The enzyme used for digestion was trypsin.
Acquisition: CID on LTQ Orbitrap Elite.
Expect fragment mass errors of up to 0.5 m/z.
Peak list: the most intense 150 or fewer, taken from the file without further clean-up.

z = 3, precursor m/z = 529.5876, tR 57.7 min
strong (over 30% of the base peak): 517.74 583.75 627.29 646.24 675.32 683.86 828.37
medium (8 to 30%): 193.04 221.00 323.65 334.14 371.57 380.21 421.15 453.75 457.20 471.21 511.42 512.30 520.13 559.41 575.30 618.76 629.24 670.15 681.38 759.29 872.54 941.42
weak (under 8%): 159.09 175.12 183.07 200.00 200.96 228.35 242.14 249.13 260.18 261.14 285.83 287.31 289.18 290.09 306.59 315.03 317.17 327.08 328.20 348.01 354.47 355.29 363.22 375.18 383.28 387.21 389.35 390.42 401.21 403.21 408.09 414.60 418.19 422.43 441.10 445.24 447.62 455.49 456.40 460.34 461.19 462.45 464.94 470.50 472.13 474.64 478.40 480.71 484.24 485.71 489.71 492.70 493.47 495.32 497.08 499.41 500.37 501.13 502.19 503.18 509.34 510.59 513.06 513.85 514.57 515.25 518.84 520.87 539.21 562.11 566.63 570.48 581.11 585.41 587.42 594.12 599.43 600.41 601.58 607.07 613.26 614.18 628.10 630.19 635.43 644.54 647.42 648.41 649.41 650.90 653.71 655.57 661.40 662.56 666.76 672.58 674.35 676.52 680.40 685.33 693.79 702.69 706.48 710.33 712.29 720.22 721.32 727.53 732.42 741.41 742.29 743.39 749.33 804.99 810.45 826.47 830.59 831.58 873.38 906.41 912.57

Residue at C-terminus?
That is arginine (R).

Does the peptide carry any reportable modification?
No, nothing to report.

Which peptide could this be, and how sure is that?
{"GYLSPYFINNQDR": "fairly high"}

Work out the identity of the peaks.
- y1, 175.12
- a2, 193.04
- b2, 221.00
- y5(2+), 323.65
- b3, 334.14
- y6(2+), 380.21
- y3, 418.19
- b4, 421.15
- y7(2+), 453.75
- b8(2+), 471.21
- y9(2+), 583.75
- y10-NH3(2+) or y10-H2O(2+), 618.76
- y10(2+), 627.29
- y5-NH3, 629.24
- y5-NH3 isotope, 630.19
- y5, 646.24
- y5 isotope, 647.42
- b6, 681.38
- y11(2+), 683.86
- y6, 759.29
- b7, 828.37
- y7, 906.41
- b8, 941.42

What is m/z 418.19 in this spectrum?
The peak at m/z 418.19 is y3: the last 3 residues (QDR), charge 1+.

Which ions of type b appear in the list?
b2, b3, b4, b6, b7 and b8.